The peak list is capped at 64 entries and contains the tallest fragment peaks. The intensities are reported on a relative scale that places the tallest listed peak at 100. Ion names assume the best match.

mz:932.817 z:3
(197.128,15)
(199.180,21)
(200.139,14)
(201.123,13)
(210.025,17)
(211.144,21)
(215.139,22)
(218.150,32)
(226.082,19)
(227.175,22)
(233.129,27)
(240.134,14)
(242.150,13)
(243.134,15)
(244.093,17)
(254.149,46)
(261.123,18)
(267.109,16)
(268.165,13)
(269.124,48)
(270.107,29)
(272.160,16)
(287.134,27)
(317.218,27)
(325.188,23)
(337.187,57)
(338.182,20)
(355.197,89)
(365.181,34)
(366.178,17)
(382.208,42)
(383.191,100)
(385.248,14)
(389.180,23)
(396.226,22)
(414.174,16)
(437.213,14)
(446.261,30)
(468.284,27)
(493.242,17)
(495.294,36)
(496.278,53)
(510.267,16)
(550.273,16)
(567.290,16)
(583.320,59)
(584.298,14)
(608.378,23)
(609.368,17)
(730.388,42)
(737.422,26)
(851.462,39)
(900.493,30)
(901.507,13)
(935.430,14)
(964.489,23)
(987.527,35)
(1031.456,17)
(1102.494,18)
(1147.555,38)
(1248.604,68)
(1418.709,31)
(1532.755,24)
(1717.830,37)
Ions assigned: internal-TL-H2O = 197.13; internal-LL-CO = 199.18; y2-H2O = 200.14; y2-NH3 = 201.12; internal-PI = 211.14; internal-TL = 215.14; y2 = 218.15; internal-EN-H2O = 226.08; internal-LL = 227.18; internal-LE = 243.13; internal-EN = 244.09; internal-GTL-H2O = 254.15; internal-HE = 267.11; internal-PIG = 268.17; b3-H2O = 269.12; b3-NH3 = 270.11; internal-GTL = 272.16; b3 = 287.13; y3 = 317.22; internal-NPI = 325.19; internal-HEV = 366.18; b4-H2O = 382.21; b4-NH3 = 383.19; internal-PIGQ = 396.23; internal-FHE = 414.17; internal-HEVA = 437.21; y4 = 446.26; b5-H2O = 495.29; b5-NH3 = 496.28; internal-PIGQN = 510.27; internal-PIGQNG = 567.29; y5 = 583.32; b6-H2O = 608.38; y6 = 730.39; b7-H2O = 737.42; b8-H2O = 851.46; y8 = 900.49; y18^2+ = 964.49; y9 = 987.53; y10 = 1147.56; y11 = 1248.60; y13 = 1418.71; y14 = 1532.76; y16 = 1717.83
Call: QGTLLLENPIGQNGLTC(+57.02)SGLFHEVAK [0.65]; or QGTLLLENPLGQNGLTC(+57.02)SGLFHEVAK [0.30]
Mass alone cannot separate the I and L versions.
Neutral mass: 2795.429 Da

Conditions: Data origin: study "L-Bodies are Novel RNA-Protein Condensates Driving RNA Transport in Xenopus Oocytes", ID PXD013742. Biological source: Xenopus laevis. Sample details: material: oocyte lysate, cross-linked, size-exclusion void-volume fractions; time: stage II oocyte. Proteins were cut into peptides with trypsin. Source instrument: Q Exactive.